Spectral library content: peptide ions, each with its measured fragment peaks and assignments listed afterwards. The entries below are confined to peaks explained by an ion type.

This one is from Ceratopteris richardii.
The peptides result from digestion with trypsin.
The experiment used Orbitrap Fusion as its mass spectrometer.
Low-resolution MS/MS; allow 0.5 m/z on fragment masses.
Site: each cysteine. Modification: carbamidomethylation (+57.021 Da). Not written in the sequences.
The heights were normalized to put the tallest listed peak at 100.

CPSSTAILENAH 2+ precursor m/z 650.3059
341.10 ... 7 [y3]
470.02 ... 8 [y4]
583.46 ... 19 [y5]
604.24 ... 9 [b6]
641.37 ... 100 [parent-H2O 2+]
767.36 ... 6 [y7]
830.27 ... 7 [b8]
955.41 ... 9 [y9]
1042.51 ... 6 [y10]
Reliability: 0.99